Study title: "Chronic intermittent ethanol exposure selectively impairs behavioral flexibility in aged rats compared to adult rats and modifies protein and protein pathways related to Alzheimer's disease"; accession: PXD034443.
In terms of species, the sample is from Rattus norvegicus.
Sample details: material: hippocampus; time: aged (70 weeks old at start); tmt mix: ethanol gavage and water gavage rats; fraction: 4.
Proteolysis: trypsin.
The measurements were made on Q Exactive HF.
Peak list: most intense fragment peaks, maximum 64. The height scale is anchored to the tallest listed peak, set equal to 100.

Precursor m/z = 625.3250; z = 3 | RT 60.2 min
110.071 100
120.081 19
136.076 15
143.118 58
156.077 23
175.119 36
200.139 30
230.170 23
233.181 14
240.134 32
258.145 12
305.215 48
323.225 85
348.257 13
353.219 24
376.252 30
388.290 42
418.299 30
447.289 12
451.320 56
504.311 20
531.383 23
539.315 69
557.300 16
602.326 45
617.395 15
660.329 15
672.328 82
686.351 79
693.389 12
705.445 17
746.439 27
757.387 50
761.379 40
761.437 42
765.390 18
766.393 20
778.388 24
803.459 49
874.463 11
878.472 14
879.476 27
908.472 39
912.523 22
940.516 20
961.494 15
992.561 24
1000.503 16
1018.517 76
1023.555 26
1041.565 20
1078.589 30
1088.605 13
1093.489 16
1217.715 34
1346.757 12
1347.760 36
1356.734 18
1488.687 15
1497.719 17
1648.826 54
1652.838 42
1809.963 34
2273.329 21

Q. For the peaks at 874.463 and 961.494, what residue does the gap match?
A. For a gap of 87.031, the match is serine (S), with residue mass 87.032.

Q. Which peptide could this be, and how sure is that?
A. (tmtpro)-AYM(ox)AVGSLTINEER
P(correct): 99%

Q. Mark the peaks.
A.
  175.12 y1
  660.33 y5
  761.38 y6
  874.46 y7
  961.49 y8
  1018.52 y9
  376.25 b1
  539.32 b2
  686.35 b3
  757.39 b4
  1000.50 b7
  693.39 b4-CH4SO
  348.26 a1
  240.13 int(GSL-H2O)
  258.15 int(GSL)
  136.08 imm. Y
  305.22 whole tag

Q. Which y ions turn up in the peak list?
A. y1, y5, y6, y7, y8 and y9.